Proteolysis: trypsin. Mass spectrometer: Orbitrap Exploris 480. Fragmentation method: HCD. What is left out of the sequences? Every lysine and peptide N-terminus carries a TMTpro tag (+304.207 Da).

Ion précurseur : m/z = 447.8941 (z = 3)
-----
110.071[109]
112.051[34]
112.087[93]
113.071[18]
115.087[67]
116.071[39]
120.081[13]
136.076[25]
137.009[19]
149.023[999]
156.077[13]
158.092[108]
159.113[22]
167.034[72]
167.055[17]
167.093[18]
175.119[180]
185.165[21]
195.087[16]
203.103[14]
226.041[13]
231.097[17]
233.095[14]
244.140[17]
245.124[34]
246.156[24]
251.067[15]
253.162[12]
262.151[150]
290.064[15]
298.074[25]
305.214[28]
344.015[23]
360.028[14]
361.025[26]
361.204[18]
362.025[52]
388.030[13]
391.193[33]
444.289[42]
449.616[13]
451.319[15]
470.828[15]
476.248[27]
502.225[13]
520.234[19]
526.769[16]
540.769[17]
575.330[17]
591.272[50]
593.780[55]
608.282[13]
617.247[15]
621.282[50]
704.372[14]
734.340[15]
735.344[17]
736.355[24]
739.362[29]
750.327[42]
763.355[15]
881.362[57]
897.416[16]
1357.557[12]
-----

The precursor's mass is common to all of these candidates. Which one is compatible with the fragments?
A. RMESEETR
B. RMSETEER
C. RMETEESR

C

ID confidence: 0.99
Explained peaks:
ion	m/z
imm R-NH3	112.09
y1-NH3	158.09
y1	175.12
y2-H2O	244.14
y2-NH3	245.12
y2	262.15
whole tag	305.21
b3++	361.20
y3	391.19
b5++	476.25
y4-H2O	502.23
y4	520.23
b6++	540.77
b2-NH3	575.33
y5	621.28
b3-NH3	704.37
y6	750.33
y7	881.36